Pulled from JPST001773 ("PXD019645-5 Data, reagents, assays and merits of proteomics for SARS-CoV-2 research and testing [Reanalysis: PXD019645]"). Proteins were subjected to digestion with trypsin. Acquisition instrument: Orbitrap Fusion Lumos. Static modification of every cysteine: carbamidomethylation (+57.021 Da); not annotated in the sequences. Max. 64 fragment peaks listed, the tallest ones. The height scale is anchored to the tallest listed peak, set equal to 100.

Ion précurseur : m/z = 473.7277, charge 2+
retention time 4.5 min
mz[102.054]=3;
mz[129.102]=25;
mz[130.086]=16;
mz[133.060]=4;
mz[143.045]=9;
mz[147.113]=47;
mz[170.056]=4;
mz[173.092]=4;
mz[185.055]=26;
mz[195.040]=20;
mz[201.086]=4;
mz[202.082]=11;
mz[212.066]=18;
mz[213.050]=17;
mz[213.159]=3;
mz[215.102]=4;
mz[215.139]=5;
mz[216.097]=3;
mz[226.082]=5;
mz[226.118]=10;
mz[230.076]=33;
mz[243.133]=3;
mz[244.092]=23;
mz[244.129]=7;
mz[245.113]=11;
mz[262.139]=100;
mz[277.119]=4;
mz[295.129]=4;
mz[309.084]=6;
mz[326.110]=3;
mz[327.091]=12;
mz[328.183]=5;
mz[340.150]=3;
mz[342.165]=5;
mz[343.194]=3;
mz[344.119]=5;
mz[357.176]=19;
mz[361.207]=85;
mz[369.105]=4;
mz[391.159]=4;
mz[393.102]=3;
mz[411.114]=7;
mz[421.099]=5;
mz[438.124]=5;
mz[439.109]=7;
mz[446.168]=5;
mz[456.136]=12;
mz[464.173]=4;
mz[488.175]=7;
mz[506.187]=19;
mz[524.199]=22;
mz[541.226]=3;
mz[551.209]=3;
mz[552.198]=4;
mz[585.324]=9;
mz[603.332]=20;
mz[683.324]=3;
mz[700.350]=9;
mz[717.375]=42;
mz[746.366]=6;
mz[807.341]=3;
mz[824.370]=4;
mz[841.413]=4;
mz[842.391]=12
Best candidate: DNNEIVDK
Reliability: secure, 98%
Mods: none
Mass error: +0.5 ppm
Share of listed intensity explained: 70%
Backbone bonds with an ion: 5 of 7
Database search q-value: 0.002
Neutral mass: 945.441 Da
Residues the ladder does not order: D1-N2, E4-I5
Labelled peaks: {"y1": 147.113, "y2": 262.139, "y3": 361.207, "y5": 603.332, "y6": 717.375, "b2": 230.076, "b3": 344.119, "y1-18": 129.102, "y1-17": 130.086, "y2-18": 244.129, "y2-17": 245.113, "y3-18": 343.194, "y5-18": 585.324, "y6-17": 700.350, "b2-18": 212.066, "b2-17": 213.050, "b3-18": 326.110, "b3-17": 327.091, "b4-17": 456.136, "a2": 202.082, "internal IV": 213.159, "internal VD": 215.102, "internal EI-28": 215.139, "internal NE-28": 216.097, "internal NE-18": 226.082, "internal EI": 243.133, "internal NE": 244.092, "internal IVD": 328.183, "internal NEI": 357.176, "Imm-E": 102.054}